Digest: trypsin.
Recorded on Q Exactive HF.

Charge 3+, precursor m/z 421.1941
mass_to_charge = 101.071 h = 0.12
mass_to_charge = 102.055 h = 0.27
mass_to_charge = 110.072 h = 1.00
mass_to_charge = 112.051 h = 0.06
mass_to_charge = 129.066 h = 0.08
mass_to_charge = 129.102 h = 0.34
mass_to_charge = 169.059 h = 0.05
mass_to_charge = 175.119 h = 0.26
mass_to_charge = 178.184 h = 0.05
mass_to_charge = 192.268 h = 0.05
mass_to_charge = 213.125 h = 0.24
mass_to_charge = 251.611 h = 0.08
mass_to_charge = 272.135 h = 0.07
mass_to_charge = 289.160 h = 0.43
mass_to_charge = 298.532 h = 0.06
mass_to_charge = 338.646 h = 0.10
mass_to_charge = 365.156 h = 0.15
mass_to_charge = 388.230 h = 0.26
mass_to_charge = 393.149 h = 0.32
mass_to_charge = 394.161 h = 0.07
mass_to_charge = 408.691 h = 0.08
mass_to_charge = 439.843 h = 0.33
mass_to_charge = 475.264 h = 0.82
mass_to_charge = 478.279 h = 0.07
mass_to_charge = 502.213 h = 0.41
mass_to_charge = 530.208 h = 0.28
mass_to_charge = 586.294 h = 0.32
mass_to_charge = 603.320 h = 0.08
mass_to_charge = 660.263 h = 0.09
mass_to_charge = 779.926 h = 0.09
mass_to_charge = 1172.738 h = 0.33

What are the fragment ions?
{"101.071": "imm. Q", "102.055": "imm. E", "110.072": "imm. H", "169.059": "b2", "175.119": "y1", "272.135": "y2-17", "289.160": "y2", "365.156": "a4", "388.230": "y3", "393.149": "b4", "394.161": "b7^2", "475.264": "y4", "502.213": "a5", "530.208": "b5", "586.294": "y5-17", "603.320": "y5"}

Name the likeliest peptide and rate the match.
[Gln->pyro-Glu]-QGSHHEQSVNR
How sure: 99%

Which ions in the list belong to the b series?
b2, b4, b5 and b7.

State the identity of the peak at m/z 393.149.
m/z 393.149: b4, the first 4 residues (QGSH), charge 1+.

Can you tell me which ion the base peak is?
The signal at m/z 110.072 corresponds to imm. H, namely the immonium ion of histidine.